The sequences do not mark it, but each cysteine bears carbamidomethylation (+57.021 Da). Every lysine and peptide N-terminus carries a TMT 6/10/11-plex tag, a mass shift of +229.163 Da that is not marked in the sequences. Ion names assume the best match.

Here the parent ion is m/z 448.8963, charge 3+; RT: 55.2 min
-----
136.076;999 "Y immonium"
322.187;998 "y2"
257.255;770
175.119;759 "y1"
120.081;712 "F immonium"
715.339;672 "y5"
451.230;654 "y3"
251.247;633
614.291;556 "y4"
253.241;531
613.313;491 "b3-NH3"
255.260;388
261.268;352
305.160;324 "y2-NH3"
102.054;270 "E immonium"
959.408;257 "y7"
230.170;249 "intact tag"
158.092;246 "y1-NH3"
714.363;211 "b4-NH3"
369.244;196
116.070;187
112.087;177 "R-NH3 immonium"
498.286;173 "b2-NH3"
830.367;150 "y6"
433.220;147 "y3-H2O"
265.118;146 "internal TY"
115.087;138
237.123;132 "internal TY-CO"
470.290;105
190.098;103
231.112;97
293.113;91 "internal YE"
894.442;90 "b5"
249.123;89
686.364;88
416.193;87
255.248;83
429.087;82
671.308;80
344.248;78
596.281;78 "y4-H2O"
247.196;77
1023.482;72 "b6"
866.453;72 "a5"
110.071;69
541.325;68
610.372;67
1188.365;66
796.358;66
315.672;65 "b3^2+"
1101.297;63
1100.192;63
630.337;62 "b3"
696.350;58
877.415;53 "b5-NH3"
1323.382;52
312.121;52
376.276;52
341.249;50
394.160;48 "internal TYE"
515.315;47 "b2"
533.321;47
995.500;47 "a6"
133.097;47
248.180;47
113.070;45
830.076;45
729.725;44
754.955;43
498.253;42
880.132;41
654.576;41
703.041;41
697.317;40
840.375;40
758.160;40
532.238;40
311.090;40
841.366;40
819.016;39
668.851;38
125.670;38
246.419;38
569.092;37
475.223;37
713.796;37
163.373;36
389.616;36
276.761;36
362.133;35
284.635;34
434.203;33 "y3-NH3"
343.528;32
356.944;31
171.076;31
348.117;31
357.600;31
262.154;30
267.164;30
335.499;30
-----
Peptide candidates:
- REDTYEFR, 99%
Modifications: only the fixed ones
Molecular formula: C56[13C]4H90N15[15N]O19
Precursor error: -0.1 ppm
Matched intensity: 59%
Cleavages seen: 7 of 7

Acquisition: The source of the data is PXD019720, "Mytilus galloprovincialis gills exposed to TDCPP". Biological source: Mytilus galloprovincialis. Experimental condition: run type: fraction series; material: gills; mixed conditions: control, solvent control (acetone) and TDCPP 10 µg/L at 7 and 28 days; extract: high pH reversed-phase peptide fraction; fraction: fraction 1. The proteins were cleaved with trypsin. The instrument in this experiment was LTQ Orbitrap Elite.